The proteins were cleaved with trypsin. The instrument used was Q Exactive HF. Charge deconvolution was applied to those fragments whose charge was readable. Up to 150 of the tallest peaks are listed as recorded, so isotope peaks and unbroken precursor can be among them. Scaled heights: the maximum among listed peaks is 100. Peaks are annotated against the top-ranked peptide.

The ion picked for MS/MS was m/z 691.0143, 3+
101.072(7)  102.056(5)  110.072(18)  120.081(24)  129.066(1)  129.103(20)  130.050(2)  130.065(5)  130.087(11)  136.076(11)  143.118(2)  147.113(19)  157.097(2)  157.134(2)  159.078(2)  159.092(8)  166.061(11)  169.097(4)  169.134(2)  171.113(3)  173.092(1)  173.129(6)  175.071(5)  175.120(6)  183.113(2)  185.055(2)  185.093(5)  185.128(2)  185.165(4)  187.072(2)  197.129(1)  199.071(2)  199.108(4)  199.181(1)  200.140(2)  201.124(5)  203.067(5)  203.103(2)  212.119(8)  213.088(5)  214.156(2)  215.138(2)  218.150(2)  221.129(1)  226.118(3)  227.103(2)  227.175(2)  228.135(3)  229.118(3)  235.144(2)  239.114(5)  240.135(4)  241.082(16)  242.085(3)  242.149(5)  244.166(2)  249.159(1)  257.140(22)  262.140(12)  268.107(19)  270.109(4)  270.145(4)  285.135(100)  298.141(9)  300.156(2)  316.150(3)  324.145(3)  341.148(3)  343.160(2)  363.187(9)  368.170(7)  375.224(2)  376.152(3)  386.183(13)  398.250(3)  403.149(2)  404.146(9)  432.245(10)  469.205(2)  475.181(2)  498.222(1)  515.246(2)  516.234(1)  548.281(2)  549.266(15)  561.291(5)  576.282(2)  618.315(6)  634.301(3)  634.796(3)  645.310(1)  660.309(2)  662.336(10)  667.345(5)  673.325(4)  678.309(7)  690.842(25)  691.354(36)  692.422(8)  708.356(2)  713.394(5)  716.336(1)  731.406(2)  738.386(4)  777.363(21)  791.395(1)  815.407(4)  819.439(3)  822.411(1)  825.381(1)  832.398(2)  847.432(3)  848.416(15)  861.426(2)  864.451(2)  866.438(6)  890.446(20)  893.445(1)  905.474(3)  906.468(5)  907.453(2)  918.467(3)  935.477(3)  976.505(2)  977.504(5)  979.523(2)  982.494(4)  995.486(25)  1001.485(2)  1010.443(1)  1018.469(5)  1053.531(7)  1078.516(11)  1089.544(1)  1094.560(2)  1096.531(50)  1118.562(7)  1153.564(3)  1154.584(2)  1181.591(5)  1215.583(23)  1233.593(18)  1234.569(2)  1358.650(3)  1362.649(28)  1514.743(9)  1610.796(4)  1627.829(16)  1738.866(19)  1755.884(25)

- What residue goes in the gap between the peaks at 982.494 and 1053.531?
  A gap of 71.037 fits alanine (A), residue mass 71.037.

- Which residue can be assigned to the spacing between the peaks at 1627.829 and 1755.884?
  For a gap of 128.055, the match is glutamine (Q), with residue mass 128.059.

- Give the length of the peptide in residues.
  Number of residues: 19.

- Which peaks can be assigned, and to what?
  immonium Q (101.072) | immonium E (102.056) | y1-H2O (129.103) | y1-NH3 (130.087) | y1 (147.113) | a2 (175.071) | b2-H2O (185.055) | b2 (203.067) | y2 (262.140) | int PGD (270.109) | b3-H2O (298.141) | int EGL (300.156) | b3 (316.150) | int PGDA (341.148) | y3 (375.224) | int QLR (398.250) | int DTEG (403.149) | y4 (432.245) | int PGDAQ (469.205) | y5 (561.291) | y6-NH3 (645.310) | y6 (662.336) | b6 (713.394) | y7 (777.363) | y8 (890.446) | b9 (982.494) | y9-NH3 (1001.485) | b10 (1053.531) | y10 (1089.544) | b11 (1181.591) | y13 (1358.650) | y14 (1514.743) | y15-NH3 (1610.796) | y15 (1627.829) | y16-NH3 (1738.866) | y16 (1755.884)

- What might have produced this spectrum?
  DSIQLRPGDAQIDTEGLDK
Match confidence: 99%

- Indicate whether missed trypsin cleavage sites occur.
  Count: 0.

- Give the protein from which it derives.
  Uncharacterized protein (SMACR_08401, A0A8S8ZA57), residues 321 to 339.